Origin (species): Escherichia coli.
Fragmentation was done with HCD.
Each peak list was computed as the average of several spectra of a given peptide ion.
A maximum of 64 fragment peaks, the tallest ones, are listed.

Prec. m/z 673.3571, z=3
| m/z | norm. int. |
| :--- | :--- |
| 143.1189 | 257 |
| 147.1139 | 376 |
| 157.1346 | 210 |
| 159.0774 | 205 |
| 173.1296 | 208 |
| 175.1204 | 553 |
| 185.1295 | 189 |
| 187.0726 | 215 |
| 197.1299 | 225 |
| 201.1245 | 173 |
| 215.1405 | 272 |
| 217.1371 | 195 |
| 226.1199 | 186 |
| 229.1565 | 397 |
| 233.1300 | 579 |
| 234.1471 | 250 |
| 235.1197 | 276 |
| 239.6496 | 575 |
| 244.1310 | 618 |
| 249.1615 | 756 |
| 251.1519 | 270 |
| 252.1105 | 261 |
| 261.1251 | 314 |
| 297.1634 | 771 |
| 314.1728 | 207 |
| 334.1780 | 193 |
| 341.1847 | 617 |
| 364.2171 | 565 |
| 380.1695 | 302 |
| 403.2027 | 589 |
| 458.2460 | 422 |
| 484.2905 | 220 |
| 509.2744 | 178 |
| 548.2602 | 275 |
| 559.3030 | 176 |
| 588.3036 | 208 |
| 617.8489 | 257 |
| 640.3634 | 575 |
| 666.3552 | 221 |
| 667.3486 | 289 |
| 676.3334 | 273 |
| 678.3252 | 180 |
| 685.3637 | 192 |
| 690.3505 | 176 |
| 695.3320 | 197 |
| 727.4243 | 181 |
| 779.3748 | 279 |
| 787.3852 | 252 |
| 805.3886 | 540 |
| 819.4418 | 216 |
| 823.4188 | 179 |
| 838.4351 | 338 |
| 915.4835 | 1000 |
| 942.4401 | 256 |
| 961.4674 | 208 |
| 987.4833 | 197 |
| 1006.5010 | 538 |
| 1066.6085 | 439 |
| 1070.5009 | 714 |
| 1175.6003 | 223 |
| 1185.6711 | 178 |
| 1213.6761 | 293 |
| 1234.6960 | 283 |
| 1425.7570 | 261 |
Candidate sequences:
1. LANLREQGIAFPN[Deamidated]DFRR: 90%
Molecular formula: C89H140N28O26
Calculated monoisotopic mass: 2017.0494 Da
Matched intensity: 22%
Source protein: Lysine--tRNA ligase (lysS, P0A8N3)
Species: Escherichia coli
Residues whose order the peaks leave open: L1-A2, N3-A10, P12-N13, F15-R16
Annotated peaks: 297.1634 = y(4)^2; 403.2027 = y(6)^2; 239.6496 = y(3)^2; 175.1204 = y(1); 1066.6085 = b(10); 1213.6761 = b(11); 1425.7570 = b(13); 787.3852 = y(6)-18; 1175.6003 = y(10)-18; 157.1346 = a(2); 588.3036 = y(10)-18^2; 185.1295 = b(2); 1185.6711 = a(11)